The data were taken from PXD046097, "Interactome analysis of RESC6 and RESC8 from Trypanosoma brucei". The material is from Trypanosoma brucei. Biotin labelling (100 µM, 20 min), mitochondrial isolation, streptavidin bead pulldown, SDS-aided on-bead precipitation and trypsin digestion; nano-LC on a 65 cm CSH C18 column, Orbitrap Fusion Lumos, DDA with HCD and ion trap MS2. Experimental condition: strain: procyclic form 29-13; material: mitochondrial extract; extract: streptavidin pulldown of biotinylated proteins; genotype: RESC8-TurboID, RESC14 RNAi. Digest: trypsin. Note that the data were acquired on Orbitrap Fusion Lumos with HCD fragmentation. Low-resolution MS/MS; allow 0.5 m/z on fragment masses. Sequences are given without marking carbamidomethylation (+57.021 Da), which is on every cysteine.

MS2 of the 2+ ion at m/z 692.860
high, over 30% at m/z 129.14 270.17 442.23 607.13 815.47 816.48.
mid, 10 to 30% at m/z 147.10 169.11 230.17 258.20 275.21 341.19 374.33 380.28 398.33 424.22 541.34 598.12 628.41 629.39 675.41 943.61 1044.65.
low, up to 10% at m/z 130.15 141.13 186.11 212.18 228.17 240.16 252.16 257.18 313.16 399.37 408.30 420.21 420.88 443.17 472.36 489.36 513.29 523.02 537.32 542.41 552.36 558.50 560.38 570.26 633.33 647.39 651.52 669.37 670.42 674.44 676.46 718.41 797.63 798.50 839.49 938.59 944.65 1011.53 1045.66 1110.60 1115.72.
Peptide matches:
1. GDPATKPASADVQK (0.99)
Modified residues: none
Formula: C58H97N17O22
Intensity explained: 68%
Backbone bonds with an ion: 12 of 13
From protein: Uncharacterized protein (Tb09.211.1470, Q38E08)
Residues: 50-63
Measured neutral mass: 1383.705 Da
Stretches of unproven order: G1-D2
Matched peaks: y_8 at 815.47, y_12^2+ at 607.13, y_8 isotope at 816.48, b_5 at 442.23, b_3 at 270.17, y_1-H2O at 129.14, y_2-NH3 at 258.20, y_3 at 374.33, y_9 at 943.61, y_1 at 147.10, y_10 at 1044.65, b_5-H2O at 424.22, y_2 at 275.21, y_12-H2O^2+ at 598.12, b_4 at 341.19, b_11 at 1011.53, y_2-H2O at 257.18, y_10 isotope at 1045.66, y_10^2+ at 523.02, y_6 at 647.39, y_11^2+ at 558.50, y_8-NH3 at 798.50, b_6 at 570.26, y_9 isotope at 944.65, b_3-H2O at 252.16, y_4 at 489.36, b_12 at 1110.60, b_5 isotope at 443.17, b_6-H2O at 552.36, y_5 at 560.38, y_11 at 1115.72, y_7 at 718.41, y_8^2+ at 408.30, a_4 at 313.16